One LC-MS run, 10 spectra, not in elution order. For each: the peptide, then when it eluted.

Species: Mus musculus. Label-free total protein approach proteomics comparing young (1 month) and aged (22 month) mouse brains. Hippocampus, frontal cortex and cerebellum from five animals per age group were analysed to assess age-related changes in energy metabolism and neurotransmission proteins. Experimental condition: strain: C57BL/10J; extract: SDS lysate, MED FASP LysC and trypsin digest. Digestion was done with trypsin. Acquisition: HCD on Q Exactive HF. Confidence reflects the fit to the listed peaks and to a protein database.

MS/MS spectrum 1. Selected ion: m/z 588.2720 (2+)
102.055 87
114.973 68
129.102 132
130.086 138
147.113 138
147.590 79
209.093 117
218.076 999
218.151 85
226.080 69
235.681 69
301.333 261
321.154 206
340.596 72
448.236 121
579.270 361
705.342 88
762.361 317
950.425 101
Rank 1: QPGMGAADTEAK
Assignment confidence: 99%
Explained peaks: Imm-E at 102.055; y1-H2O at 129.102; y1-NH3 at 130.086; y1 at 147.113; b2-NH3 at 209.093; y2 at 218.151; y4 at 448.236; prec-H2O++ at 579.270; y7 at 705.342; y8 at 762.361; y10 at 950.425
Elution time: 22.1 minutes

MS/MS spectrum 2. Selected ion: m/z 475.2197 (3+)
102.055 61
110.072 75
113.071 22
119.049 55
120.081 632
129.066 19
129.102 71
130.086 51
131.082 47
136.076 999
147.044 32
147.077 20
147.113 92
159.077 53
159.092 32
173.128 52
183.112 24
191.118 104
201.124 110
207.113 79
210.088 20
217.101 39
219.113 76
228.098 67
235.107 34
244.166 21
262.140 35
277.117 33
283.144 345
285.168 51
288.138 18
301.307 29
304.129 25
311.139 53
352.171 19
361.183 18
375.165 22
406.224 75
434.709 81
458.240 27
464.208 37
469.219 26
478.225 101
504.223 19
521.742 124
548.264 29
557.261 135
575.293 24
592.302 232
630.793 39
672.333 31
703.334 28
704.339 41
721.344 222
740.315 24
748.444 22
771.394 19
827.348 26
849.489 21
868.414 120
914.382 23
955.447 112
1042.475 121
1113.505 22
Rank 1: YFASSFEWCRK
Assignment confidence: 99%
Explained peaks: Imm-E at 102.055; Imm-F at 120.081; y1-H2O at 129.102; y1-NH3 at 130.086; int. AS-CO at 131.082; Imm-Y at 136.076; y1 at 147.113; int. AS at 159.077; Imm-W at 159.092; int. FA-CO at 191.118; int. SF-CO at 207.113; int. FA at 219.113; int. SF at 235.107; int. FE at 277.117; a2 at 283.144; y4-NH3++ at 288.138; b2 at 311.139; y5-H2O++ at 352.171; y3 at 406.224; y6++ at 434.709; prec-H2O+++ at 469.219; y7++ at 478.225; y8++ at 521.742; y9++ at 557.261; y4 at 592.302; y10++ at 630.793; y5-H2O at 703.334; y5 at 721.344; y6 at 868.414; y7 at 955.447; y8 at 1042.475; y9 at 1113.505
Elution time: 67.2 minutes

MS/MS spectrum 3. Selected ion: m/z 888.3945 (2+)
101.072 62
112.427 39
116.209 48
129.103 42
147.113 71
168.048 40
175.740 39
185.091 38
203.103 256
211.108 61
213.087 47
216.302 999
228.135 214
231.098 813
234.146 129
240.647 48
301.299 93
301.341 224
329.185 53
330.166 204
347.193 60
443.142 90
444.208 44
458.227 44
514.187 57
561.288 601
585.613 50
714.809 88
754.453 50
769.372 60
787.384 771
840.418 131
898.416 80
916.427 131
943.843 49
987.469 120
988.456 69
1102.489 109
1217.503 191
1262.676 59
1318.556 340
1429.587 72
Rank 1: TEVQTDDAEPEPTESK
Assignment confidence: 99%
Explained peaks: Imm-Q at 101.072; y1-H2O at 129.103; y1 at 147.113; a2 at 203.103; b2-H2O at 213.087; int. VQ at 228.135; b2 at 231.098; y2 at 234.146; int. VQT at 329.185; b3 at 330.166; int. VQTD at 444.208; b4 at 458.227; y5 at 561.288; y13-H2O++ at 714.809; y7-H2O at 769.372; y7 at 787.384; y8-H2O at 898.416; y8 at 916.427; y9 at 987.469; y10 at 1102.489; y12 at 1318.556; y13-NH3 at 1429.587
Elution time: 30.4 minutes

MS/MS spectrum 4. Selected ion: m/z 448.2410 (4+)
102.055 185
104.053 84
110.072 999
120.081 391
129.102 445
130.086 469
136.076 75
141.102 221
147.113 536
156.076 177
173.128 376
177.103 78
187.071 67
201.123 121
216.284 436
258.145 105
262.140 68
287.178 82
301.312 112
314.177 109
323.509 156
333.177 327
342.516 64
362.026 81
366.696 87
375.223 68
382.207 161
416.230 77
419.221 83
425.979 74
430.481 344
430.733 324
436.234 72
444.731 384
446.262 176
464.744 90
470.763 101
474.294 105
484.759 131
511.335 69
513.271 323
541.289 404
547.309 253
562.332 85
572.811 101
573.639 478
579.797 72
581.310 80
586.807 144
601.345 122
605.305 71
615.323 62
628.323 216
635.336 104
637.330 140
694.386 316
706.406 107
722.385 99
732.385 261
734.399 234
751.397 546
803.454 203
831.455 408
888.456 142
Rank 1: APFRTVMVHGFTLGEK
Assignment confidence: 99%
Explained peaks: Imm-E at 102.055; Imm-M at 104.053; Imm-H at 110.072; Imm-F at 120.081; y1-H2O at 129.102; y1-NH3 at 130.086; a2 at 141.102; y1 at 147.113; int. TV-CO at 173.128; int. GE at 187.071; int. TV at 201.123; y2-H2O at 258.145; y3 at 333.177; y15++++ at 430.481; y15++++ isotope at 430.733; y8++ at 444.731; y4 at 446.262; y14+++ at 541.289; y5 at 547.309; y15+++ at 573.639; int. PFRTV at 601.345; int. PFRTVM at 732.385; y7 at 751.397; y8 at 888.456
Elution time: 70.0 minutes

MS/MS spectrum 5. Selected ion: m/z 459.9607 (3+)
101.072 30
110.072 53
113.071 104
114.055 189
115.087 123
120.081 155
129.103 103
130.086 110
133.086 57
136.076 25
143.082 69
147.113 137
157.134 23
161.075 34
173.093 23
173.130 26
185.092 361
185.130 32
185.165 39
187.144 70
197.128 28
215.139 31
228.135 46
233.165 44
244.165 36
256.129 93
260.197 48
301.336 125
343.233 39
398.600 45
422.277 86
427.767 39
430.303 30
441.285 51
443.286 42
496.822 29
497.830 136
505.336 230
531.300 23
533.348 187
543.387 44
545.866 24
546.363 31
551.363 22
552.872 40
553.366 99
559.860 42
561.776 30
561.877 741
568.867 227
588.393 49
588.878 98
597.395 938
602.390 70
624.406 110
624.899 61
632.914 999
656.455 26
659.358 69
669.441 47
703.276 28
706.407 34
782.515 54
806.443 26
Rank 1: (+42.01)-AAALARLGLRPVK
Assignment confidence: 99%
Explained peaks: b1 at 114.055; int. AA-CO at 115.087; y1-H2O at 129.103; y1-NH3 at 130.086; int. AA at 143.082; y1 at 147.113; int. AL-CO at 157.134; b2 at 185.092; int. AL at 185.130; int. PV at 197.128; a3 at 228.135; b3 at 256.129; y3 at 343.233; y11+++ at 398.600; y12+++ at 422.277; y9-NH3++ at 496.822; y9++ at 505.336; y10-NH3++ at 553.366; y10++ at 561.877; y11-NH3++ at 588.878; y11++ at 597.395; y12-NH3++ at 624.406; y12++ at 632.914; y6 at 669.441
Elution time: 85.3 minutes

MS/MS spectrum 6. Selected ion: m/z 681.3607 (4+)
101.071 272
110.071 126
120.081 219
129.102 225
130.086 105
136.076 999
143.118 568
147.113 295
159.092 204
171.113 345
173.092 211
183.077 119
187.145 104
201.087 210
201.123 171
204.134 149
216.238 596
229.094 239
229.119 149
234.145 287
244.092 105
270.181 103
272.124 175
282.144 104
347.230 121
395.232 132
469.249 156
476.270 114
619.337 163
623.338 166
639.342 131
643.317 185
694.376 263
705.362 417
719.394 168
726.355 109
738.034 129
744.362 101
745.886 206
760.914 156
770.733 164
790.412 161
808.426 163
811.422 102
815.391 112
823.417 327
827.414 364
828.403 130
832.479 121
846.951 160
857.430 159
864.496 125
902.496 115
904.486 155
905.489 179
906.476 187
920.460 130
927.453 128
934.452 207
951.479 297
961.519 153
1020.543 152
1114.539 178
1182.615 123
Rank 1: EAVLVRVDSSSGLGDYLELHIHQGK
Assignment confidence: 99%
Explained peaks: Imm-Q at 101.071; Imm-H at 110.071; y1-H2O at 129.102; y1-NH3 at 130.086; Imm-Y at 136.076; y1 at 147.113; a2 at 173.092; b2-H2O at 183.077; b2 at 201.087; y2 at 204.134; b3-H2O at 282.144; b4-H2O at 395.232; y4 at 469.249; b9-H2O++ at 476.270; y10++ at 619.337; y12++ at 705.362; y6 at 719.394; y21+++ at 770.733; y14++ at 790.412; y22+++ at 808.426; y7 at 832.479; b8-H2O at 864.496; y8 at 961.519; b12-H2O at 1182.615
Looks chimeric with: GIVDQSQQAYQEAFEISK, charge 3, m/z 681.00; its peaks: b2 at 171.113; y2 at 234.145; b3 at 270.181; y3 at 347.230; y5 at 623.338; y6 at 694.376; y7 at 823.417; b9 at 927.453; y8 at 951.479; y9 at 1114.539
Elution time: 85.4 minutes

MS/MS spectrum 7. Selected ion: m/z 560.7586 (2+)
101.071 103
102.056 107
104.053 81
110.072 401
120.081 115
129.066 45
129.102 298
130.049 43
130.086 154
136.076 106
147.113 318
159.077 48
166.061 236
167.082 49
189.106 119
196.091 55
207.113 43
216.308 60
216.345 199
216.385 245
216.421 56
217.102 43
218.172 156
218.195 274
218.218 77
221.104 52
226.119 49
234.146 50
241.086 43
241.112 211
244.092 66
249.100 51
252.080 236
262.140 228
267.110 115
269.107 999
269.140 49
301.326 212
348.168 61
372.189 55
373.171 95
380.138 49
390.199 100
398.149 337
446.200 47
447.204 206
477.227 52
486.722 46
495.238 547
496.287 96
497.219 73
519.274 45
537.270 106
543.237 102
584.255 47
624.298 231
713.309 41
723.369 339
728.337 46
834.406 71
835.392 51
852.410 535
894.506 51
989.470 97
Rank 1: MHEVSFQDK
Assignment confidence: 99%
Explained peaks: Imm-Q at 101.071; Imm-E at 102.056; Imm-M at 104.053; Imm-H at 110.072; Imm-F at 120.081; y1-H2O at 129.102; y1-NH3 at 130.086; y1 at 147.113; a2 at 241.112; int. QD at 244.092; int. HE-H2O at 249.100; y2 at 262.140; int. HE at 267.110; b2 at 269.107; y4++ at 269.140; y3-H2O at 372.189; y3-NH3 at 373.171; b3-H2O at 380.138; y3 at 390.199; b3 at 398.149; y8-NH3++ at 486.722; y8++ at 495.238; b4 at 497.219; y4 at 537.270; b5 at 584.255; y5 at 624.298; b6-H2O at 713.309; y6 at 723.369; y7-H2O at 834.406; y7-NH3 at 835.392; y7 at 852.410; y8 at 989.470
Elution time: 27.9 minutes

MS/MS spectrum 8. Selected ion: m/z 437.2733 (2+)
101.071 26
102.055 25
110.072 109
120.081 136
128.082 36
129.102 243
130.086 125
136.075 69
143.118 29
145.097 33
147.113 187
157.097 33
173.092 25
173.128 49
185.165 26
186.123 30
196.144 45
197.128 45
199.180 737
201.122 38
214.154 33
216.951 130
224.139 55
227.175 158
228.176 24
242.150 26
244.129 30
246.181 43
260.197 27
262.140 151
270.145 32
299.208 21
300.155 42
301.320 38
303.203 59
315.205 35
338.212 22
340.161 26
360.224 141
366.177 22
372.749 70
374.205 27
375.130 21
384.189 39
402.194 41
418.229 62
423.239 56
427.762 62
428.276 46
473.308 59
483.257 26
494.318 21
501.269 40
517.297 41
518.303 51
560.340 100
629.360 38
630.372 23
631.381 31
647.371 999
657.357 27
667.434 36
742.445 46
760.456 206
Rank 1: LLSSLGGVK
Assignment confidence: 99%
Explained peaks: y1-H2O at 129.102; y1-NH3 at 130.086; y1 at 147.113; int. GV at 157.097; int. LS-CO at 173.128; a2 at 199.180; int. LS at 201.122; b2 at 227.175; b2 isotope at 228.176; y2 at 246.181; y3 at 303.203; y4 at 360.224; y5 at 473.308; y6 at 560.340; y7-H2O at 629.360; y7 at 647.371; y8-H2O at 742.445; y8 at 760.456
Elution time: 52.3 minutes

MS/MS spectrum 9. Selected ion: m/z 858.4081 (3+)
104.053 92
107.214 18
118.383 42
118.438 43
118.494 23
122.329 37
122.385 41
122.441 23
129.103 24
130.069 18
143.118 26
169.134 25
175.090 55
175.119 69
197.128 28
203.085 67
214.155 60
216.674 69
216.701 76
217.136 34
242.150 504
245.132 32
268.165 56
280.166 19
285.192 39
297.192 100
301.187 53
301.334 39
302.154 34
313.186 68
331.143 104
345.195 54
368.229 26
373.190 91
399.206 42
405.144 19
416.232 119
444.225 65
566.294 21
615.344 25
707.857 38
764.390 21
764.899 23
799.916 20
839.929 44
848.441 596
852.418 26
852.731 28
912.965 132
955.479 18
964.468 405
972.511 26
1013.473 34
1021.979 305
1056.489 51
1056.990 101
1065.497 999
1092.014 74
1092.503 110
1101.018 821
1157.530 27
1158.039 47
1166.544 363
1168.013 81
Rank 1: AGIMASDCEPALNQAESRNPTLER
Assignment confidence: 99%
Explained peaks: Imm-M at 104.053; int. MA-CO at 175.090; y1 at 175.119; int. MA at 203.085; a3 at 214.155; int. IM-CO at 217.136; b3 at 242.150; int. IM at 245.132; int. GIM at 302.154; a4 at 345.195; b4 at 373.190; int. MASD at 405.144; a5 at 416.232; b5 at 444.225; y5 at 615.344; y12++ at 707.857; y13++ at 764.390; y14++ at 799.916; y15-NH3++ at 839.929; y15++ at 848.441; prec-NH3+++ at 852.731; y16++ at 912.965; y17++ at 964.468; y8 at 972.511; y18-NH3++ at 1013.473; y18++ at 1021.979; y19-H2O++ at 1056.489; y19-NH3++ at 1056.990; y19++ at 1065.497; y20-H2O++ at 1092.014; y20-NH3++ at 1092.503; y20++ at 1101.018; y21-H2O++ at 1157.530; y21-H2O++ isotope at 1158.039; y21++ at 1166.544
Elution time: 68.6 minutes

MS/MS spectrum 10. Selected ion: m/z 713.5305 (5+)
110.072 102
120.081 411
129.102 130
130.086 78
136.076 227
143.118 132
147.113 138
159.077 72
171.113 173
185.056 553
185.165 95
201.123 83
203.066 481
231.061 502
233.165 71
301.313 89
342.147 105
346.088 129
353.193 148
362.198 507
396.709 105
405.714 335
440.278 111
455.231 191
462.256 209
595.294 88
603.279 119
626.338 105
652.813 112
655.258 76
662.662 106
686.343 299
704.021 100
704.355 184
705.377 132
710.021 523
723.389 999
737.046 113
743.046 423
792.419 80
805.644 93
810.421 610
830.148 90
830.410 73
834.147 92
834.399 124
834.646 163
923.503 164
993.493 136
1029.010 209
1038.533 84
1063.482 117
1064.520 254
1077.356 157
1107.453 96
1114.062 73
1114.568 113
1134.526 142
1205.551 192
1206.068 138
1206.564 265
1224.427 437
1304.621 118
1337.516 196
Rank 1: DDDSNFHMDFIVAASNLRAENYDISPADRHK
Assignment confidence: 99%
Explained peaks: Imm-H at 110.072; Imm-F at 120.081; y1-H2O at 129.102; y1-NH3 at 130.086; Imm-Y at 136.076; int. VA-CO at 143.118; y1 at 147.113; int. AS at 159.077; int. VA at 171.113; int. IS at 201.123; a2 at 203.066; b2 at 231.061; b3 at 346.088; y6-H2O++ at 353.193; y6++ at 362.198; y7-H2O++ at 396.709; y7++ at 405.714; y3 at 440.278; y8++ at 462.256; y5 at 626.338; y17+++ at 662.662; y18+++ at 686.343; y6-H2O at 705.377; y19+++ at 710.021; y6 at 723.389; y20+++ at 743.046; y7 at 810.421; y8 at 923.503; y17++ at 993.493; y18++ at 1029.010; y9 at 1038.533; y19++ at 1064.520; b9 at 1077.356; y20++ at 1114.062; y20++ isotope at 1114.568; b10 at 1224.427; b11 at 1337.516
Elution time: 90.9 minutes